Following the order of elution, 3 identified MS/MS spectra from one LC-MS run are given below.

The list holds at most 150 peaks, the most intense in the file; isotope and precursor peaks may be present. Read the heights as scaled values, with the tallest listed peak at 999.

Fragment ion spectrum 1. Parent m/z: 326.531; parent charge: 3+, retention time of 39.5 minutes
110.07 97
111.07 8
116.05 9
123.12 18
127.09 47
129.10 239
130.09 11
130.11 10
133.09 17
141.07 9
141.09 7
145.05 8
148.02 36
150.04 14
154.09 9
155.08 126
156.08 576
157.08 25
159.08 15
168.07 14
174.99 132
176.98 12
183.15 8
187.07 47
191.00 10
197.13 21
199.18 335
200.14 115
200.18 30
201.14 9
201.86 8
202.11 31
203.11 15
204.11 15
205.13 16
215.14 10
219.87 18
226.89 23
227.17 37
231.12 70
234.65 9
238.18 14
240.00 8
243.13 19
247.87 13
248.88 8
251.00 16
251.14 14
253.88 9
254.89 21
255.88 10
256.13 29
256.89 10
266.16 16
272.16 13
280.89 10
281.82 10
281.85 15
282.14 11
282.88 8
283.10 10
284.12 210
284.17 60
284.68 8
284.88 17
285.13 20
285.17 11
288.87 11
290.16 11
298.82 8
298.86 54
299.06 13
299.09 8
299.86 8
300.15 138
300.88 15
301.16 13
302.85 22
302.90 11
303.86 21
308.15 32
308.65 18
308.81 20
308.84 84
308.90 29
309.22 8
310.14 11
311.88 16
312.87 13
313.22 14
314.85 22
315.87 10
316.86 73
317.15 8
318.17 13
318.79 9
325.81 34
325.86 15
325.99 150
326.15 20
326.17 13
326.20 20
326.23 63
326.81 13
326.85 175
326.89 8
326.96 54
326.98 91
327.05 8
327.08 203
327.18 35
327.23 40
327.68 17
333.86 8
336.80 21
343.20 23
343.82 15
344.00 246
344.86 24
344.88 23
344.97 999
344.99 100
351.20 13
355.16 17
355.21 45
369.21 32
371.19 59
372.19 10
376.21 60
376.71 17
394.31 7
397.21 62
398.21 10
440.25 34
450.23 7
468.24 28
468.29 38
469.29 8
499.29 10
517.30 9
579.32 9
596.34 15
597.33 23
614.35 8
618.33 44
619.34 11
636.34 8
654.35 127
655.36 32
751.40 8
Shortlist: {"LLPGELAKH": "near certain, 99%"}
Marked peaks:
110.07 immonium H
111.07 immonium H M+1
156.08 y1+
157.08 y1+ M+1
199.18 a2+
200.18 a2+ M+1
227.17 b2+
234.65 y4++
251.14 y7+++
266.16 y2-H2O+
282.14 int. GEL-H2O
284.12 int. PGE
284.17 y2+
290.16 y5-H2O++
300.15 int. GEL
301.16 int. GEL M+1
313.22 int. LAK
355.21 y3+
371.19 int. GELA
372.19 int. GELA M+1
376.21 y7++
376.71 y7++ M+1
397.21 int. LPGE
398.21 int. LPGE M+1
468.24 int. PGELA
468.29 y4+
469.29 y4+ M+1
579.32 y5-H2O+
596.34 int. PGELAK
597.33 y5+
636.34 y6-H2O+
654.35 y6+
655.36 y6+ M+1
751.40 y7+

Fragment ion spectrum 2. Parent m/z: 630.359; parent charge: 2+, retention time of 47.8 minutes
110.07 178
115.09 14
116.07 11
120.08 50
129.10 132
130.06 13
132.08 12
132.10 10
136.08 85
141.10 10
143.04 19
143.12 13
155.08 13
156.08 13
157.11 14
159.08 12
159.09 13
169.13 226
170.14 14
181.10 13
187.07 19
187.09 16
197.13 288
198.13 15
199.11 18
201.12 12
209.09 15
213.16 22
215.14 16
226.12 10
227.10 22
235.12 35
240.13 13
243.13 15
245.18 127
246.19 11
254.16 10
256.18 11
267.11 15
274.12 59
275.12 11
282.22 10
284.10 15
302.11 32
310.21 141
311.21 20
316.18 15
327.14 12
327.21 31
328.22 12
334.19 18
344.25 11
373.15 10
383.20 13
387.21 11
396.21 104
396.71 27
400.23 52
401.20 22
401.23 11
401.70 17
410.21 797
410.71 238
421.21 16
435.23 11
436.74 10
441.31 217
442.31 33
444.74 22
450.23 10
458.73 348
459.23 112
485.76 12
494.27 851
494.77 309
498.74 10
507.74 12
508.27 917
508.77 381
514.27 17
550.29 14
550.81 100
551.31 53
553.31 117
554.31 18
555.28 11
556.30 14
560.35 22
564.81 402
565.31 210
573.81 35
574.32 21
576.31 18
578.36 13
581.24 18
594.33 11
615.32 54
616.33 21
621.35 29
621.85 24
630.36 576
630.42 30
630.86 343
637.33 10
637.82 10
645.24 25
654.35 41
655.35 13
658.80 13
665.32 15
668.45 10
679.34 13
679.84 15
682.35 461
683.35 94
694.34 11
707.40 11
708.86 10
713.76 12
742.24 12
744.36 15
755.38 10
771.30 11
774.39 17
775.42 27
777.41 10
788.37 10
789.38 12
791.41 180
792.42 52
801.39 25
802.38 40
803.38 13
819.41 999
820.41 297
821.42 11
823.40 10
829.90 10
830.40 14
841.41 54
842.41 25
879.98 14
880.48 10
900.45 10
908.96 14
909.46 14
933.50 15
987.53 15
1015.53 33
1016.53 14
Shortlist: {"RVAPEEHPVLL": "very likely, 95%"}
Marked peaks:
110.07 immonium H
132.10 y1+
169.13 int. PV-CO
170.14 int. PV-CO M+1
197.13 int. PV
198.13 int. PV M+1
199.11 int. PE-CO
209.09 int. PE-H2O
213.16 int. VL
227.10 int. PE
235.12 int. HP
245.18 y2+
246.19 y2+ M+1
256.18 b2+
267.11 int. EH
310.21 int. PVL
311.21 int. PVL M+1
327.21 b3+
334.19 int. HPV
344.25 y3+
401.20 b7-H2O++
401.70 b7-NH3++
410.21 b7++
410.71 b7++ M+1
441.31 y4+
442.31 y4+ M+1
458.73 b8++
459.23 b8++ M+1
508.27 b9++
508.77 b9++ M+1
553.31 b5+
554.31 b5+ M+1
556.30 b10-NH3++
564.81 b10++
565.31 b10++ M+1
578.36 y5+
621.35 prec-H2O++
621.85 prec-H2O++ M+1
630.36 prec++
630.86 prec++ M+1
654.35 a6+
655.35 a6+ M+1
665.32 b6-NH3+
682.35 b6+
683.35 b6+ M+1
707.40 y6+
791.41 a7+
792.42 a7+ M+1
801.39 b7-H2O+
802.38 b7-NH3+
803.38 b7-NH3+ M+1
819.41 b7+
820.41 b7+ M+1
821.42 b7+ M+2
933.50 y8+
987.53 a9+
1015.53 b9+
1016.53 b9+ M+1

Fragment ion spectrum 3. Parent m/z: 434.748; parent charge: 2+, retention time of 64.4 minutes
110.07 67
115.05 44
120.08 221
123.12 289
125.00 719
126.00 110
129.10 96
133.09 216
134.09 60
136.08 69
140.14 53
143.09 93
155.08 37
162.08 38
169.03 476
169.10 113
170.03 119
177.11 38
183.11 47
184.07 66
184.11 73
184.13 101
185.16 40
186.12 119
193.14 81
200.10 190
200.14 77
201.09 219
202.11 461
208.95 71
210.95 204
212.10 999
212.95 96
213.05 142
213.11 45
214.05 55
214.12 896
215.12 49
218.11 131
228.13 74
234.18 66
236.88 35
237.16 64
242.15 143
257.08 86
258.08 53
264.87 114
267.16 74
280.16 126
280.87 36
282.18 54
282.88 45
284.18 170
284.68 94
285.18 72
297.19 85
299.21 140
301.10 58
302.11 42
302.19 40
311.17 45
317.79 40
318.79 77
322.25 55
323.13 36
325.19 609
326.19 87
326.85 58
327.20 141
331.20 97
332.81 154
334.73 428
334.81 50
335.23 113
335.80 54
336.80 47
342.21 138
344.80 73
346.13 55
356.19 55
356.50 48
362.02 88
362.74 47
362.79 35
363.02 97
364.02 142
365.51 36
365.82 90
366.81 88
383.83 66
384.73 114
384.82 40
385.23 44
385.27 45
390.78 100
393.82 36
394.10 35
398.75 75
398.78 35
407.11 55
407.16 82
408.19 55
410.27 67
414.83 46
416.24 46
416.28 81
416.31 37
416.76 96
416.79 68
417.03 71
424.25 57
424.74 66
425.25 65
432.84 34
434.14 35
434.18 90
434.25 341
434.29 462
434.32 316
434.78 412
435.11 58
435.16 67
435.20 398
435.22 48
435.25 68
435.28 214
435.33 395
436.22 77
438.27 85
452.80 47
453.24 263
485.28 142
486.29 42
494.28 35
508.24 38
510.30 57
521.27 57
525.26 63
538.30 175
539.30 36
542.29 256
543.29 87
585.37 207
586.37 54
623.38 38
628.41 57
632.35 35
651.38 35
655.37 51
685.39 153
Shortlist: {"GGVLPNIQA": "very likely, 95%"}
Marked peaks:
115.05 b2+
186.12 a3+
200.10 y2-H2O+
201.09 y2-NH3+
214.12 b3+
215.12 b3+ M+1
218.11 y2+
299.21 a4+
327.20 b4+
331.20 y3+
424.25 b5+
510.30 a6+
521.27 b6-NH3+
525.26 y5-NH3+
538.30 b6+
539.30 b6+ M+1
542.29 y5+
543.29 y5+ M+1
623.38 a7+
651.38 b7+
655.37 y6+

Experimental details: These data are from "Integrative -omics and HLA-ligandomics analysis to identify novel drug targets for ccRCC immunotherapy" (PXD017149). The sample analysed here came from Homo sapiens. Sample details: material: tumor tissue; clinical group: clear cell renal cell carcinoma; extract: HLA class II peptides (Tü39 and L243 immunoprecipitation). These are peptides measured without any protease digest. The spectra come from LTQ Orbitrap, and fragmentation was by HCD.